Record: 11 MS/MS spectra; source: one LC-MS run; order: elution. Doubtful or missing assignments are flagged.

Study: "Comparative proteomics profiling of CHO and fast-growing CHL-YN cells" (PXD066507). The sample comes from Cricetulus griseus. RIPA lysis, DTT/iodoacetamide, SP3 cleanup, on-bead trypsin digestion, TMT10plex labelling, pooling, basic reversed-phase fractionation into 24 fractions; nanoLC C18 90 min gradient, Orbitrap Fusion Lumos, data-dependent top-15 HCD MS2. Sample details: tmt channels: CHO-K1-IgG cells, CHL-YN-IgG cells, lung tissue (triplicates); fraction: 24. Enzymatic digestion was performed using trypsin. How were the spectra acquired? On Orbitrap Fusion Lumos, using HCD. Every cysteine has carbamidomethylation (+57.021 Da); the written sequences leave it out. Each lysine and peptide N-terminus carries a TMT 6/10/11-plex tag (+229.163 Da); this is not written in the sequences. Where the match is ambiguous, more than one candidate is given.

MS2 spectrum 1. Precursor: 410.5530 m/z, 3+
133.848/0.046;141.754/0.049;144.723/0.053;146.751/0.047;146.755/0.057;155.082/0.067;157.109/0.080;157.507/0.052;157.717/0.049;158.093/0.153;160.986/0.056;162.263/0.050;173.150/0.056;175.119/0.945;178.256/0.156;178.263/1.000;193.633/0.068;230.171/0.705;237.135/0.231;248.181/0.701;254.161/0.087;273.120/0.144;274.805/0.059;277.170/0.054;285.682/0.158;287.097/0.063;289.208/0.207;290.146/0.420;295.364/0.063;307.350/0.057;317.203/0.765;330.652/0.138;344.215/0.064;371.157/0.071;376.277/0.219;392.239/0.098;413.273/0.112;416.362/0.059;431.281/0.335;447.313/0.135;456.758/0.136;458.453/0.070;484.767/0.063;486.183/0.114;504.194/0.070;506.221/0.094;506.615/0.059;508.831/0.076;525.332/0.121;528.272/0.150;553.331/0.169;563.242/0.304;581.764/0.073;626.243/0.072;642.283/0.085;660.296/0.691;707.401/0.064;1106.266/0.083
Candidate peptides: {"SPRPGSEDR": "probable, 90%"}
Fragment matches: internal PG = 155.082, y1-H2O = 157.109, y1-NH3 = 158.093, y1 = 175.119, intact tag = 230.171, internal PR = 254.161, y2-NH3 = 273.120, b3-NH3²⁺ = 277.170, b3²⁺ = 285.682, a1 = 289.208, y2 = 290.146, b1 = 317.203, y6²⁺ = 330.652, internal PGSE = 371.157, internal PGSED = 486.183, y4 = 506.221, b8²⁺ = 528.272, b3-NH3 = 553.331, y5 = 563.242, y6-H2O = 642.283, y6 = 660.296, b5-NH3 = 707.401

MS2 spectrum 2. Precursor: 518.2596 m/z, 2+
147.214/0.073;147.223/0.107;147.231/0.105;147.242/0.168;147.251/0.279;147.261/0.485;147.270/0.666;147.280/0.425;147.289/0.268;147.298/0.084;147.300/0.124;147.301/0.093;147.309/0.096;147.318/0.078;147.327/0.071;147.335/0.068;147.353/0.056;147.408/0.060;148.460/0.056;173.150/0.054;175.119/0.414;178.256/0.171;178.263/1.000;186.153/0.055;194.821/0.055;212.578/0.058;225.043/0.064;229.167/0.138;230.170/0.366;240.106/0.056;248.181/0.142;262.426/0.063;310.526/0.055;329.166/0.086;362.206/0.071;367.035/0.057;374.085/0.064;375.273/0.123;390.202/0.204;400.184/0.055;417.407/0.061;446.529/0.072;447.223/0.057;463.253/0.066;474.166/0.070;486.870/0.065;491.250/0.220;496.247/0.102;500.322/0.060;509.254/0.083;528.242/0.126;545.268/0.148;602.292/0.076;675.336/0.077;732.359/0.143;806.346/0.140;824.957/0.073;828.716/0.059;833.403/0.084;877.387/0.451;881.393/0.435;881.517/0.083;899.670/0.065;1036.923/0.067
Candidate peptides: {"CTPSGER": "favoured, 70%"}
Fragment matches: y1 = 175.119, intact tag = 230.170, a1 = 362.206, b1 = 390.202, a2 = 463.253, b2 = 491.250, parent-H2O²⁺ = 509.254, y5-NH3 = 528.242, y5 = 545.268, b4 = 675.336, b5 = 732.359

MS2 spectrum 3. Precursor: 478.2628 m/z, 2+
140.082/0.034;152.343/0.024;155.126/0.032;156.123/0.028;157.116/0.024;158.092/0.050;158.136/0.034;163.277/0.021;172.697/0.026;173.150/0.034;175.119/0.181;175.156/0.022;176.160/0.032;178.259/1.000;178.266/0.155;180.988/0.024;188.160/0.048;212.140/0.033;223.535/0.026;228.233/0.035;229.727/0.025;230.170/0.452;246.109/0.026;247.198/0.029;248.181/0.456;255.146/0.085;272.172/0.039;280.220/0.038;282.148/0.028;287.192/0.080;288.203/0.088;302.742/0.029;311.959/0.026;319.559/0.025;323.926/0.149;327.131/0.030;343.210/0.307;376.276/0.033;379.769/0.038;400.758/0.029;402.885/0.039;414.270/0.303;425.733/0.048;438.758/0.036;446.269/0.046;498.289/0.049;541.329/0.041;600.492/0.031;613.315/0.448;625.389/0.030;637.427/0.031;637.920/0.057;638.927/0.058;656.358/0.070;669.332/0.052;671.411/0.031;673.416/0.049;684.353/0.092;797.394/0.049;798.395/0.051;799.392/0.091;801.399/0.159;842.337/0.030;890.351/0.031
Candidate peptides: {"GPGGDAPR": "favoured, 70%"}
Fragment matches: y1-NH3 = 158.092, y1 = 175.119, intact tag = 230.170, y2-NH3 = 255.146, y2 = 272.172, b1 = 287.192, internal PGGD = 327.131, y3 = 343.210, b4 = 498.289, b5 = 613.315, a6 = 656.358, y7 = 669.332, b6 = 684.353

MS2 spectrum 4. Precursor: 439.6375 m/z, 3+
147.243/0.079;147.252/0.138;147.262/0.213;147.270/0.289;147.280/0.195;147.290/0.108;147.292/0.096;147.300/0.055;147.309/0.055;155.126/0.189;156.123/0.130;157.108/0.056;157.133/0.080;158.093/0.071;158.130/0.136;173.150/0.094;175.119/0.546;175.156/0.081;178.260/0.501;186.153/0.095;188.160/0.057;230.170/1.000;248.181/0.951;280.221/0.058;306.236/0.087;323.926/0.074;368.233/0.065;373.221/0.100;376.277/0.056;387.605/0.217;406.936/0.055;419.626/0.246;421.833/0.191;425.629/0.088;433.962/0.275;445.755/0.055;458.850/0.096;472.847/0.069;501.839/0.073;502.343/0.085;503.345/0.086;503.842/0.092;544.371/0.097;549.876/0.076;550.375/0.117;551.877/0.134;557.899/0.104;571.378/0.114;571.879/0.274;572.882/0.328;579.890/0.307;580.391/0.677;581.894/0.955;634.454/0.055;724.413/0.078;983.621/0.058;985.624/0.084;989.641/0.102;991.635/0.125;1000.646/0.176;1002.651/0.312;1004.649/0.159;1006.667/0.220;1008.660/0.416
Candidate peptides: unknown

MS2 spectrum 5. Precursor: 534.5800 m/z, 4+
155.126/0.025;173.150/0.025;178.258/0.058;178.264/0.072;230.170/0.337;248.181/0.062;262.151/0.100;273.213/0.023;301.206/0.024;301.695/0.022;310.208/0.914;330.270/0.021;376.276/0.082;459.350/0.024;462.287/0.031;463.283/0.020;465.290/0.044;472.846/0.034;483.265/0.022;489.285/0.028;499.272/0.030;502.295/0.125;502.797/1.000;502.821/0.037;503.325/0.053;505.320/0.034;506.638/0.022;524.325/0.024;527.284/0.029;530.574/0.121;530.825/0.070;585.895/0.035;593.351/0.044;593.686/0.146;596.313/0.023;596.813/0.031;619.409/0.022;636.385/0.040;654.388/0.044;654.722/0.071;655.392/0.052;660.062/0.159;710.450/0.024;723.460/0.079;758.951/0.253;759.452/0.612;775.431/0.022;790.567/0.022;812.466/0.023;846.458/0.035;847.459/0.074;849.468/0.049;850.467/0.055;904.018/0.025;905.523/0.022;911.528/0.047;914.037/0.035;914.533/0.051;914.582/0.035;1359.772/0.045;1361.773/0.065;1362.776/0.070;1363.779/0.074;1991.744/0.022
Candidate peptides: {"KKPESSGDSRK": "uncertain, 50%"}
Fragment matches: intact tag = 230.170, y3-H2O²⁺ = 301.206, y3-NH3²⁺ = 301.695, y3²⁺ = 310.208, y1 = 376.276, b2²⁺ = 472.846, y7²⁺ = 483.265, b4²⁺ = 585.895, y9²⁺ = 596.313, y9²⁺ M+1 = 596.813, y3 = 619.409, b8²⁺ = 758.951

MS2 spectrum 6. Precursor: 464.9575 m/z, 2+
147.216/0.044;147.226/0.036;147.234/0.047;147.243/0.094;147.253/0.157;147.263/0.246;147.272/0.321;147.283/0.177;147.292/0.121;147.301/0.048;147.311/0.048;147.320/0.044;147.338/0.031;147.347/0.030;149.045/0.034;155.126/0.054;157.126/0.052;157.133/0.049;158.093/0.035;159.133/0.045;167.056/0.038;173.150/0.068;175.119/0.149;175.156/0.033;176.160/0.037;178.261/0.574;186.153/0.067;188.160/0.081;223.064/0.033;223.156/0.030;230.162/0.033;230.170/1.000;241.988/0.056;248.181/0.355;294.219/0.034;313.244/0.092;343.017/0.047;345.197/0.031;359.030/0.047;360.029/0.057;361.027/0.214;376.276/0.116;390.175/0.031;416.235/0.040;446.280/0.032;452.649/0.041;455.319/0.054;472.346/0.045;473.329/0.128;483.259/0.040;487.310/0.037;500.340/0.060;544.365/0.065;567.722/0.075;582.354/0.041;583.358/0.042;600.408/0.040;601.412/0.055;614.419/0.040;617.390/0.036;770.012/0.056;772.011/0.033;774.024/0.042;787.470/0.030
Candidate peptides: no reliable match

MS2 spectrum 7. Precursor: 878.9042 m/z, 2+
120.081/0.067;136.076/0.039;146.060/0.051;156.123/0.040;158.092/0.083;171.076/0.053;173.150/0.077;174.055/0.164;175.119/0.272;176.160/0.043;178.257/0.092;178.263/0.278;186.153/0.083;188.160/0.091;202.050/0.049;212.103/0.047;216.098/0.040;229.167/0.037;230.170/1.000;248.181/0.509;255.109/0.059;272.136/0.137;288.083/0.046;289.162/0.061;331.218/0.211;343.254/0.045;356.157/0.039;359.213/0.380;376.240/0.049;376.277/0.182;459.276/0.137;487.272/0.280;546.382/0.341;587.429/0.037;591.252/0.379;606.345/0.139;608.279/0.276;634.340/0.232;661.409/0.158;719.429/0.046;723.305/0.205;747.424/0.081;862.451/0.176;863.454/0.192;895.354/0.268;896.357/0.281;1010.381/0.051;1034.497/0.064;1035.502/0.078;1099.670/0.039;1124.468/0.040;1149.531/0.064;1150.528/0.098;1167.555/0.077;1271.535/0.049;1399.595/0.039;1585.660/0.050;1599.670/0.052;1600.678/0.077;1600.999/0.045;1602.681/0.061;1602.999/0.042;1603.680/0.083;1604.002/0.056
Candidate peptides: unassigned

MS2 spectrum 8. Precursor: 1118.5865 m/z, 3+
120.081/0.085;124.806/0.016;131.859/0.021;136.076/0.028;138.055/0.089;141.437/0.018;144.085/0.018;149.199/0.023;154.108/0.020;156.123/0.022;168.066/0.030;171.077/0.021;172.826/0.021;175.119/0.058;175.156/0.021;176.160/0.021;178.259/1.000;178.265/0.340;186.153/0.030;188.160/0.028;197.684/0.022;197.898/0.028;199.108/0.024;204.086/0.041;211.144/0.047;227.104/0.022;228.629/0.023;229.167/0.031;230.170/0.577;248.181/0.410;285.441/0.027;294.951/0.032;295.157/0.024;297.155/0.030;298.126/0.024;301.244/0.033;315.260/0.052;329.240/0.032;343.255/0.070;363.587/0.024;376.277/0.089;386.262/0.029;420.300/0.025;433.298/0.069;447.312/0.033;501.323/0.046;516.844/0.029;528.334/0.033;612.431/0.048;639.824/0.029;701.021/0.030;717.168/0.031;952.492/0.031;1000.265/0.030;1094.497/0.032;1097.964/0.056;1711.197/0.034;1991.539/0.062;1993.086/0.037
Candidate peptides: unknown

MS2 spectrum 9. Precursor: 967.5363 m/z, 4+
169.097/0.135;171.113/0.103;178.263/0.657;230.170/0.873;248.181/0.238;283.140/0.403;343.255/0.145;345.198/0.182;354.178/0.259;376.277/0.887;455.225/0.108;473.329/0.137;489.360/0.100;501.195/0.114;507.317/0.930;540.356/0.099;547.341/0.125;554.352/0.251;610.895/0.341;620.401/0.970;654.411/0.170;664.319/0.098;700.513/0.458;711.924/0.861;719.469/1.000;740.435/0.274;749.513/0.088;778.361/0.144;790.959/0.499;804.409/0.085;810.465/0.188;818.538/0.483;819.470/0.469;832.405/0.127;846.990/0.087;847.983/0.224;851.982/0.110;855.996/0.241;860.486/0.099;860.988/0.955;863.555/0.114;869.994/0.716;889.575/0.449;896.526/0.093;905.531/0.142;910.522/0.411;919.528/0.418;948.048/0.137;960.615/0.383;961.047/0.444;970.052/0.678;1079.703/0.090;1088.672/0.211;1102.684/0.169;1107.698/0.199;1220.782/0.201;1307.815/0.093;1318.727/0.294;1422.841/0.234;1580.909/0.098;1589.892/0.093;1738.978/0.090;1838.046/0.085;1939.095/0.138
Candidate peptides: unassigned

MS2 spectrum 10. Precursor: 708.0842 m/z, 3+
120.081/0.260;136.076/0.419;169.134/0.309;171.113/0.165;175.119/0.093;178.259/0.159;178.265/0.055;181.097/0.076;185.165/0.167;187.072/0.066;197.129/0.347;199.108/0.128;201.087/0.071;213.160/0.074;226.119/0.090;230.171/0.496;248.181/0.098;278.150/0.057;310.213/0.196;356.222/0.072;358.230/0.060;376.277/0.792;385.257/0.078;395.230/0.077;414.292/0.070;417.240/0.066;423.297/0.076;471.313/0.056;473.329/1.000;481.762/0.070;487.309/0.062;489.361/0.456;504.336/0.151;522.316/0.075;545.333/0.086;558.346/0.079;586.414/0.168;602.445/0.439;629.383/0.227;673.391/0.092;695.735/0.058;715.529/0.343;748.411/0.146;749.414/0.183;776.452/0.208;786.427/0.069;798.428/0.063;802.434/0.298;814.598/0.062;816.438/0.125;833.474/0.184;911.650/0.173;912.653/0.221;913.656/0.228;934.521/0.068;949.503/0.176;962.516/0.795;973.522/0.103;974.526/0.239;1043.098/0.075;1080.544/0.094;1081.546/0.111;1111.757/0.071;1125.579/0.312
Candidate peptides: none found
Some peaks fit a peptide that may have been co-isolated: QLSAFGEYVAEILPK (3+, m/z 708.41): y1 = 376.277, b2 = 471.313, y2 = 473.329, b3 = 558.346, y3 = 586.414, b4 = 629.383, b5 = 776.452, b6 = 833.474, b7 = 962.516, b8 = 1125.579

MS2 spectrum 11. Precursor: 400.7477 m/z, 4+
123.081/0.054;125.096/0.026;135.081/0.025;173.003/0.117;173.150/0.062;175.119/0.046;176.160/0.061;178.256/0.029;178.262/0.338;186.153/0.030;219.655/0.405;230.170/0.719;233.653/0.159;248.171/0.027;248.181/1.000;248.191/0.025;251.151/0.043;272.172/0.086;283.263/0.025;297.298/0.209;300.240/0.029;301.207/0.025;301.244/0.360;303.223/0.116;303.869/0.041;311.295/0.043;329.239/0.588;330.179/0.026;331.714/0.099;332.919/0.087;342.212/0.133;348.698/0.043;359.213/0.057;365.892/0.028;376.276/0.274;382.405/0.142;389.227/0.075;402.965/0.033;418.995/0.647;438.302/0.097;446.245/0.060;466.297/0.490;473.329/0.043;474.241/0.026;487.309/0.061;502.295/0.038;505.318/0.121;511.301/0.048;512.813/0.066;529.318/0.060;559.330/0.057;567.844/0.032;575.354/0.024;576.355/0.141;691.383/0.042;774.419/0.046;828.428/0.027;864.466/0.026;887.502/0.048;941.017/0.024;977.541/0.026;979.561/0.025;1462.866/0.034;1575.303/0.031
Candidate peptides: no peptide assigned